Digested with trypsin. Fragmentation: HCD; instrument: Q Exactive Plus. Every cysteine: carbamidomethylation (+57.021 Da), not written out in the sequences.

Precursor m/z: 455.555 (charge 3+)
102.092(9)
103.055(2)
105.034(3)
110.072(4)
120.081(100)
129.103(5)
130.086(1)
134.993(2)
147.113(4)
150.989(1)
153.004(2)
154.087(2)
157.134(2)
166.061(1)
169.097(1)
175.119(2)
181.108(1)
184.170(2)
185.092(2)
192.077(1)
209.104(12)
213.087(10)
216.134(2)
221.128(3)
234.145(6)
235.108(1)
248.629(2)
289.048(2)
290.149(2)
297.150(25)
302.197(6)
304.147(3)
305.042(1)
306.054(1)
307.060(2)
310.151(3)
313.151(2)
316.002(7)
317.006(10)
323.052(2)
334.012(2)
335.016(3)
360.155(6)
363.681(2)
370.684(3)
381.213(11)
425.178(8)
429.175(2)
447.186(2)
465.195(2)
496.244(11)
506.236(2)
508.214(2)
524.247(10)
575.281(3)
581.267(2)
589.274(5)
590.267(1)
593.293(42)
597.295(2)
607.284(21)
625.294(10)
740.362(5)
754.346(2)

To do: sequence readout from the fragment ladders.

Precursor m/z 455.555, charge 3+, neutral mass 1363.643 Da.

Beginning at water plus a proton (19.018), read the y ions from the C-terminus:
y1 147.113: +128.095 = K
y2 234.145: +87.032 = S
y3 381.213: +147.068 = F
y4 496.244: +115.031 = D
y5 593.293: +97.049 = P
y6 740.362: +147.069 = F
Beyond the last y ion, up to the whole peptide (MH+): 624.29 = an unread stretch

Reading the b ions from the N-terminus, with a proton (1.007) as the start:
b2 209.104: +208.097 = a gap that may be A + H (this step gives no order)
b3 310.151: +101.047 = T
b4 425.178: +115.027 = D
b5 524.247: +99.069 = V
b6 625.294: +101.047 = T

Reading, N- to C-terminus: <gap 208.097>TDVTFPDFSK (unresolved stretches are given as masses).

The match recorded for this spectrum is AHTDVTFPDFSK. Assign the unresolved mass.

AH weighs 208.096, for the gap of 208.097.
Calculated mass 1363.641 Da; observed 1363.643 Da.

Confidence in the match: 0.99
Peak annotations: 110.072 = imm H | 120.081 = imm F | 129.103 = y1-H2O+ | 130.086 = y1-NH3+ | 147.113 = y1+ | 181.108 = a2+ | 185.092 = internal-PD-CO | 209.104 = b2+ | 213.087 = internal-PD | 216.134 = y2-H2O+ | 234.145 = y2+ | 235.108 = internal-FS | 297.150 = y5++ | 304.147 = b6-H2O++ | 310.151 = b3+ | 313.151 = b6++ | 360.155 = internal-FPD | 370.684 = y6++ | 381.213 = y3+ | 425.178 = b4+ | 447.186 = internal-PDFS | 496.244 = y4+ | 506.236 = b5-H2O+ | 524.247 = b5+ | 575.281 = y5-H2O+ | 593.293 = y5+ | 597.295 = a6+ | 607.284 = b6-H2O+ | 625.294 = b6+ | 740.362 = y6+ | 754.346 = b7-H2O+